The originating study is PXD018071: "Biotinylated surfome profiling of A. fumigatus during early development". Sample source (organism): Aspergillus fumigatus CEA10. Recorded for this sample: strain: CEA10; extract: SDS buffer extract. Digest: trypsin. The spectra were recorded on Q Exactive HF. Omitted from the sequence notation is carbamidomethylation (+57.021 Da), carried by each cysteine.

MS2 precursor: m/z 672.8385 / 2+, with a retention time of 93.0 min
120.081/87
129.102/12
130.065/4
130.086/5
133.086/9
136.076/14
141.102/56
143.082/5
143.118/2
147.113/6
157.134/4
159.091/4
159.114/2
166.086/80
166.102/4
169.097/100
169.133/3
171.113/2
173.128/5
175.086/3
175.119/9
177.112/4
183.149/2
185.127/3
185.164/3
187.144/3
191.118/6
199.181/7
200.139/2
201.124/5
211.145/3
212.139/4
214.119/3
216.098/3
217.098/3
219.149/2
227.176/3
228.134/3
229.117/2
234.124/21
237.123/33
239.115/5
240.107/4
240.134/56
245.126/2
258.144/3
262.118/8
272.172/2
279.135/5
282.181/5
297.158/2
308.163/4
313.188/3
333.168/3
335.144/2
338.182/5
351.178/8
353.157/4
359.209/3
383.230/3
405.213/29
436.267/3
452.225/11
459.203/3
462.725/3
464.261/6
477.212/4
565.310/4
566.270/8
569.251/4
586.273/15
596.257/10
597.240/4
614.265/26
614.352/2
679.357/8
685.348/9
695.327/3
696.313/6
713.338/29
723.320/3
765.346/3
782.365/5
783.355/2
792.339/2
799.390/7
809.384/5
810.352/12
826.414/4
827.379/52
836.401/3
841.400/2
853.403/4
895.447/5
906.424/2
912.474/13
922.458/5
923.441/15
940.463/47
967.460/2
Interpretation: NFNTHVNIPAAF
Posterior probability: 99%
Calculated mass: 1343.6622 Da
Error: +0.2 ppm
Bonds covered: 9 of 11
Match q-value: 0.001
From protein: Actin cortical patch protein Sur7 (KXV57_003255, A0A229Y7E0)
Cleavage: one end was not made by the enzyme
Order taken from the database: N1-F2, N3-T4
Labelled peaks: 166.086 (y1 +F); 237.123 (y2 +A); 308.163 (y3 +A); 405.213 (y4 +P); 262.118 (b2 +NF); 477.212 (b4 +NT); 614.265 (b5 +H); 713.338 (b6 +V); 827.379 (b7 +N); 940.463 (b8 +I); 459.203 (b4-H2O); 596.257 (b5-H2O); 597.240 (b5-NH3); 695.327 (b6-H2O); 696.313 (b6-NH3); 810.352 (b7-NH3); 922.458 (b8-H2O); 923.441 (b8-NH3); 234.124 (a2); 586.273 (a5); 912.474 (a8); 141.102 (internal PA-CO); 143.082 (internal AA); 169.097 (internal PA); 183.149 (internal IP-CO); 200.139 (internal NI-CO); 211.145 (internal IP); 214.119 (internal VN); 216.098 (internal NT); 228.134 (internal NI); 239.115 (internal TH); 240.134 (internal PAA); 282.181 (internal IPA); 335.144 (internal NTH-H2O); 338.182 (internal THV); 351.178 (internal HVN); 353.157 (internal NTH); 452.225 (internal NTHV); 464.261 (internal HVNI); 120.081 (imm F)